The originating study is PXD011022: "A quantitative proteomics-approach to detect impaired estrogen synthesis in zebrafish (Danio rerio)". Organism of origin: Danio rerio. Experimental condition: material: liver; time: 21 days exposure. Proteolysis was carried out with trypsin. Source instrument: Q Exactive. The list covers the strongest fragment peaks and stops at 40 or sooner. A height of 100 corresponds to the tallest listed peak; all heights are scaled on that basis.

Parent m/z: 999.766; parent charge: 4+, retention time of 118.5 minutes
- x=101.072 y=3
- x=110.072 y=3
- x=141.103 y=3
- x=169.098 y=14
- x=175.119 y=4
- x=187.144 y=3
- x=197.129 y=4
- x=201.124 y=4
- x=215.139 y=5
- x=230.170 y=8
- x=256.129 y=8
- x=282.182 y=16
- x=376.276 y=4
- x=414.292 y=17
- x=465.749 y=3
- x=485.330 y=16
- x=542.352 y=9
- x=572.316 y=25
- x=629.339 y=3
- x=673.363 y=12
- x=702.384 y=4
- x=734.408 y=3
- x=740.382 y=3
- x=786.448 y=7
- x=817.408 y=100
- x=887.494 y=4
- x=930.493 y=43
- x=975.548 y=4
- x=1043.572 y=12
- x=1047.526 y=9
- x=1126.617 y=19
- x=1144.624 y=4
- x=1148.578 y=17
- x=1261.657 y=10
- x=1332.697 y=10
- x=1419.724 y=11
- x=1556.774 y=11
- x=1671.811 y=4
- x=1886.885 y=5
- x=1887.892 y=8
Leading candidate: [TMT6plex]-ALAGC[Carbamidomethyl]DLLTISPALLEELSQDHSAITC[Carbamidomethyl]TLTPQTAR - 99%
Modified residues: a TMT 6/10/11-plex tag on the N-terminus, carbamidomethylation on C5 and carbamidomethylation on C27 | Chemical formula: C168[13C]4H288N45[15N]O58S2 | Calculated mass: 3995.0547 Da | Explained intensity: 96% | From protein: Transaldolase (taldo1, Q6P6Y0) | Species: Danio rerio | Neutral mass: 3995.035 Da | Stretches of unproven order: A1-L2, I10-L18, S19-Q20, P31-A34
Explained peaks:
- x=101.072 y=3 [immonium Q]
- x=110.072 y=3 [immonium H]
- x=141.103 y=3 [int. PA-CO]
- x=169.098 y=14 [int. PA]
- x=175.119 y=4 [y1]
- x=187.144 y=3 [int. LT-CO]
- x=197.129 y=4 [int. LT-H2O]
- x=201.124 y=4 [int. IS]
- x=215.139 y=5 [int. LT]
- x=230.170 y=8 [intact tag]
- x=256.129 y=8 [int. SPA]
- x=282.182 y=16 [int. PAL]
- x=376.276 y=4 [?]
- x=414.292 y=17 [b2]
- x=465.749 y=3 [?]
- x=485.330 y=16 [b3]
- x=542.352 y=9 [b4]
- x=572.316 y=25 [y5]
- x=629.339 y=3 [?]
- x=673.363 y=12 [y6]
- x=702.384 y=4 [b5]
- x=734.408 y=3 [?]
- x=740.382 y=3 [?]
- x=786.448 y=7 [y7]
- x=817.408 y=100 [b6]
- x=887.494 y=4 [y8]
- x=930.493 y=43 [b7]
- x=975.548 y=4 [?]
- x=1043.572 y=12 [b8]
- x=1047.526 y=9 [y9]
- x=1126.617 y=19 [b9-H2O]
- x=1144.624 y=4 [b9]
- x=1148.578 y=17 [y10]
- x=1261.657 y=10 [y11]
- x=1332.697 y=10 [y12]
- x=1419.724 y=11 [y13]
- x=1556.774 y=11 [y14]
- x=1671.811 y=4 [y15]
- x=1886.885 y=5 [y17]
- x=1887.892 y=8 [y17 M+1]